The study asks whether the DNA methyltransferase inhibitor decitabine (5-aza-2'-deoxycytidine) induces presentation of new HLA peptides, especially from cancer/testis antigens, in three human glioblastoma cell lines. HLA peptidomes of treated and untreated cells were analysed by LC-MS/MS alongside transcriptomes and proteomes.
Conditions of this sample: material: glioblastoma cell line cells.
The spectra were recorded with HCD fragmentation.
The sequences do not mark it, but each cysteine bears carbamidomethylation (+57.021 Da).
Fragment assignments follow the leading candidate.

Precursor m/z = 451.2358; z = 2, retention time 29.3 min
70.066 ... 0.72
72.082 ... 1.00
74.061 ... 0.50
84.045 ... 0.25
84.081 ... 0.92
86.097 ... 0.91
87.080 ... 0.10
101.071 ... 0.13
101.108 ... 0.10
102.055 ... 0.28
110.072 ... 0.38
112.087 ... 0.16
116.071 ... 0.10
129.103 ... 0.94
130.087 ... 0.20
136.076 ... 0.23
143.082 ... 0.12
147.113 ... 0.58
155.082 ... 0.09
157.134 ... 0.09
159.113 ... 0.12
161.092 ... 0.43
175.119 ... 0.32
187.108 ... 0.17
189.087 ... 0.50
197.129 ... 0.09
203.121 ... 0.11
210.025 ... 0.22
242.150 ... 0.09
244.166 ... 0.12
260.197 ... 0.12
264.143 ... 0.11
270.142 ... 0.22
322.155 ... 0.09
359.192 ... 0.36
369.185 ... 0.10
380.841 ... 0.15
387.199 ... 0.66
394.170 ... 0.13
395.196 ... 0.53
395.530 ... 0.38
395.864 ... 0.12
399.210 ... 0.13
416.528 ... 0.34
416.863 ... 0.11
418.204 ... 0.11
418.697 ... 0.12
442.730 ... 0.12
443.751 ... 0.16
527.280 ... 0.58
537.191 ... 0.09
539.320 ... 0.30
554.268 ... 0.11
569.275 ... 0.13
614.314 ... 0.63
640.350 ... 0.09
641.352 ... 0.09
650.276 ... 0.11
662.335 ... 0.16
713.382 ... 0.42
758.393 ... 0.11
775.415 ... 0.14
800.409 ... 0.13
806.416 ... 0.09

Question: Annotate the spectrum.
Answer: {"147.113": "y1+", "359.192": "y3+", "527.280": "y5+", "264.143": "y5++", "614.314": "y6+", "713.382": "y7+", "800.409": "y8+", "189.087": "b2+", "129.103": "y1-H2O+", "130.087": "y1-NH3+", "270.142": "b3-H2O+", "74.061": "a1+", "161.092": "a2+", "70.066": "immonium P", "72.082": "immonium V", "84.081": "immonium K-NH3", "101.108": "immonium K"}

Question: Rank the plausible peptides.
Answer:
#1 TSVSPAPDK (prob. 99%)

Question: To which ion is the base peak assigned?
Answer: The signal at m/z 72.082 is annotated immonium V: the immonium ion of valine.

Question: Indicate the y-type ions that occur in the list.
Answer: y1, y3, y5, y6, y7 and y8.